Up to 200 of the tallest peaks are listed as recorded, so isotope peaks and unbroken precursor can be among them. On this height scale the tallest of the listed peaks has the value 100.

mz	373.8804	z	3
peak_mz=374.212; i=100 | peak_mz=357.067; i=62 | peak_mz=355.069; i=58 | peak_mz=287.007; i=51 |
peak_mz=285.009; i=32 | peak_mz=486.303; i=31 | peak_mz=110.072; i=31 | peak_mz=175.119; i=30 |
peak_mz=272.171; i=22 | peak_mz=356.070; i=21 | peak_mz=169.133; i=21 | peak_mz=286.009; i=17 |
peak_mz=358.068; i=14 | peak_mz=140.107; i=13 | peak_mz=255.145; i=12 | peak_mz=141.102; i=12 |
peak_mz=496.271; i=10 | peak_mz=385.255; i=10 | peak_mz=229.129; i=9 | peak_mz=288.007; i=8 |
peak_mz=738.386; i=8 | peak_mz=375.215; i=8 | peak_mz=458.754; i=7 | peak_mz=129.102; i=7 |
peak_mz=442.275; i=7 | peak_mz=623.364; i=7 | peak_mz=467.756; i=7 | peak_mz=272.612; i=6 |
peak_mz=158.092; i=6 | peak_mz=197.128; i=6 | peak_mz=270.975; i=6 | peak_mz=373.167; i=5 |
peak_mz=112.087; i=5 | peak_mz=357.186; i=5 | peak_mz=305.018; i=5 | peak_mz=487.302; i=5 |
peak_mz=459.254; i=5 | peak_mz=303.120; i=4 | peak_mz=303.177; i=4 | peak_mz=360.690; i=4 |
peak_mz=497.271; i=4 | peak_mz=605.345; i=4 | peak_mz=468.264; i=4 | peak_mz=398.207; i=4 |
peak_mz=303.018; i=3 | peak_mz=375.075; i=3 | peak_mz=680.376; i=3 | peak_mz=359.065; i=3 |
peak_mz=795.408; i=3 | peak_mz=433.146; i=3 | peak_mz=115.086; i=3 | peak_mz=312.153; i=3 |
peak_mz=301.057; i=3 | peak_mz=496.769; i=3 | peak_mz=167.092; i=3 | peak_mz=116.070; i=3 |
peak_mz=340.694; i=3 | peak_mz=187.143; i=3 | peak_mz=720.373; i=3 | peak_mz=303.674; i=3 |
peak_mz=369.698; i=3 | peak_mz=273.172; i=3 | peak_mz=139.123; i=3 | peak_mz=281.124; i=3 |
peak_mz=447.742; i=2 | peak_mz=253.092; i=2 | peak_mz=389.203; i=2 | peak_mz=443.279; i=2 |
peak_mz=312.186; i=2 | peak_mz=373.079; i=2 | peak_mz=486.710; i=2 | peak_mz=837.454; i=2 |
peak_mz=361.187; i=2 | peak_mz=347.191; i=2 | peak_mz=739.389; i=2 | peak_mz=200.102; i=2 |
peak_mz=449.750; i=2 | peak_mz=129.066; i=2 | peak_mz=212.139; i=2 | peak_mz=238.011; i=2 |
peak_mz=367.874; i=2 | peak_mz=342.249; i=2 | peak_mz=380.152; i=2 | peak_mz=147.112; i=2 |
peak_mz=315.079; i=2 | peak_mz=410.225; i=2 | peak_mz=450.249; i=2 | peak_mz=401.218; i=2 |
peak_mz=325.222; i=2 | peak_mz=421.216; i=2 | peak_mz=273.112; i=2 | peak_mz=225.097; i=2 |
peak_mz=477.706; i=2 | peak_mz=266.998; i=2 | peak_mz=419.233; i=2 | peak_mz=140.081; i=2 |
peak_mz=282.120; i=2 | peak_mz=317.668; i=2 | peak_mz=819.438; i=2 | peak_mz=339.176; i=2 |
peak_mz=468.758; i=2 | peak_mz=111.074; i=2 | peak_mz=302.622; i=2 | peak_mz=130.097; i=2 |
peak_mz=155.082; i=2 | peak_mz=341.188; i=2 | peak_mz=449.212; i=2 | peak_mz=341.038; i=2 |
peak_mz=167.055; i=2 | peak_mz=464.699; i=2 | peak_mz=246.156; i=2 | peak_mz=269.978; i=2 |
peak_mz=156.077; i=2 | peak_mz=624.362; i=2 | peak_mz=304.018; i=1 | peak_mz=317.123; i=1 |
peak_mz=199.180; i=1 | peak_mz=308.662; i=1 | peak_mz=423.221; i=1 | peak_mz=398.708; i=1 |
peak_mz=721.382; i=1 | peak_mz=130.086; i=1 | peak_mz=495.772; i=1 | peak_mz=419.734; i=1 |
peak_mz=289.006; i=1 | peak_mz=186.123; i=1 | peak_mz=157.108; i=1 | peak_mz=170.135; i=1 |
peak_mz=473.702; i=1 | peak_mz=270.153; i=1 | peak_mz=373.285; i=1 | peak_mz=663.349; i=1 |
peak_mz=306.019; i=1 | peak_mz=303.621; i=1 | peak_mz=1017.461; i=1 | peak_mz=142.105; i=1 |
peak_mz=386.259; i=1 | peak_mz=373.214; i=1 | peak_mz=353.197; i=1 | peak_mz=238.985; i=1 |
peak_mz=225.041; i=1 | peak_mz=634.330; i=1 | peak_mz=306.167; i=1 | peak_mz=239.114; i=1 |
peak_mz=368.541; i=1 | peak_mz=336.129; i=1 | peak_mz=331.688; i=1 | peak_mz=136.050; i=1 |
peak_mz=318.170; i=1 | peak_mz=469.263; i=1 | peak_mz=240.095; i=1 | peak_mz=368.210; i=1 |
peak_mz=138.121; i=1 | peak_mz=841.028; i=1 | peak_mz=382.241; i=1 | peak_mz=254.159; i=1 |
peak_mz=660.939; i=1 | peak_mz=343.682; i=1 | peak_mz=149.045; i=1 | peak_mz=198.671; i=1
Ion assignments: 175.119 -> y1 +R, 272.171 -> y2 +P, 385.255 -> y3 +L, 486.303 -> y4 +T, 680.376 -> y5 +H[Carbamidomethyl], 340.694 -> y5++, 795.408 -> y6 +D, 398.207 -> y6++, 447.742 -> y7++ +V, 496.271 -> y8++ +P, 325.222 -> b3 +KPV, 634.330 -> b5 +DH[Carbamidomethyl], 317.668 -> b5++, 157.108 -> y1-H2O, 158.092 -> y1-NH3, 254.159 -> y2-H2O, 255.145 -> y2-NH3, 663.349 -> y5-NH3, 331.688 -> y5-H2O++, 389.203 -> y6-H2O++, 423.221 -> b4-NH3, 308.662 -> b5-H2O++, 367.874 -> precursor-H2O+++, 312.153 -> internal PVD, 110.072 -> imm H, 112.087 -> imm R-NH3, 111.074 -> imm H isotope, 273.172 -> y2 isotope, 318.170 -> b5++ isotope, 368.210 -> precursor-H2O+++ isotope, 368.541 -> precursor-H2O+++ 2nd isotope, 386.259 -> y3 isotope, 398.708 -> y6++ isotope, 487.302 -> y4 isotope, 496.769 -> y8++ isotope
Proposed sequence: KPVDH[Carbamidomethyl]TLPR, 0.70; or something else, 0.30
Neutral mass: 1118.619 Da

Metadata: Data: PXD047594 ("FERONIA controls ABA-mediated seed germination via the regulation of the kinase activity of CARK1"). The material is from Arabidopsis thaliana. The study asks how the receptor-like kinase FERONIA controls ABA-mediated seed germination through the cytoplasmic kinase CARK1. The single deposited run is an LC-MS/MS analysis of CARK1 protein pulled down by immunoprecipitation, used to map the residues that FER phosphorylates. Recorded for this sample: material: immunoprecipitated protein; extract: immunoprecipitation, tryptic digest. Digestion enzyme: trypsin. Mass spectrometer Q Exactive HF, fragmentation HCD.